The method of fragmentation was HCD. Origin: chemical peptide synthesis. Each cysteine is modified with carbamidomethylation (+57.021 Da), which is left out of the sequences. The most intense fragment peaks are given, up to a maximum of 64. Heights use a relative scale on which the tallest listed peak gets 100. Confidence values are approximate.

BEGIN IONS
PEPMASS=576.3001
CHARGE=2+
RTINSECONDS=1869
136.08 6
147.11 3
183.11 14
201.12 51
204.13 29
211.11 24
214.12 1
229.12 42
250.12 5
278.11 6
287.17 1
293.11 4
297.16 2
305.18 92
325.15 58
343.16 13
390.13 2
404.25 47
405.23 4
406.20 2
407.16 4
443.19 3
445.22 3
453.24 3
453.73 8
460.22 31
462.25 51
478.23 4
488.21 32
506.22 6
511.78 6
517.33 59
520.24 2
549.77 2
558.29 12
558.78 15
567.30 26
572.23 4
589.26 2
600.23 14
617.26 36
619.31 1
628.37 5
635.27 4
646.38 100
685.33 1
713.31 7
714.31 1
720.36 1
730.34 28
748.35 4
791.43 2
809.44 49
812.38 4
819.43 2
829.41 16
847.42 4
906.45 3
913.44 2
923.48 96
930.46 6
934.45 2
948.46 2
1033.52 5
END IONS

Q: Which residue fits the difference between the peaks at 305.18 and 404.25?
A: A residue mass of 99.07, that of valine (V), matches the observed gap of 99.07.

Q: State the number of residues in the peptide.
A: Residues: 10.

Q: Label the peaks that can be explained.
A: 136.08 (immonium Y); 147.11 (y1); 201.12 (a2); 204.13 (y2); 211.11 (b2-H2O); 214.12 (int VN); 229.12 (b2); 250.12 (int NY-CO); 278.11 (int NY); 287.17 (y3-H2O); 293.11 (int YE); 305.18 (y3); 325.15 (b3-H2O); 343.16 (b3); 404.25 (y4); 405.23 (y7(2+)); 406.20 (int YEL); 407.16 (int NYE); 453.24 (y8-H2O(2+)); 453.73 (y8-NH3(2+)); 462.25 (y8(2+)); 478.23 (a4); 488.21 (b4-H2O); 506.22 (b4); 511.78 (y9(2+)); 517.33 (y5); 520.24 (int NYEL); 567.30 (prec-H2O(2+)); 617.26 (b5-H2O); 628.37 (y6-H2O); 635.27 (b5); 646.38 (y6); 730.34 (b6-H2O); 748.35 (b6); 791.43 (y7-H2O); 809.44 (y7); 819.43 (a7); 829.41 (b7-H2O); 847.42 (b7); 906.45 (y8-NH3); 923.48 (y8); 930.46 (b8-H2O); 948.46 (b8)

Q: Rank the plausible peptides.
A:
* EVNYELVTGK: 0.99

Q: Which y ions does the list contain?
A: y1, y2, y3, y4, y5, y6, y7, y8 and y9.

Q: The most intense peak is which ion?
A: The ion at m/z 646.38 is y6, corresponding to the last 6 residues (ELVTGK), charge 1+.

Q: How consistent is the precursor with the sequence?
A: The theoretical value, m/z 576.3008, yields a relative error of -1.2 ppm.

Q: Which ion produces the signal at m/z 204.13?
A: The signal at m/z 204.13 is annotated y2: the last 2 residues (GK), charge 1+.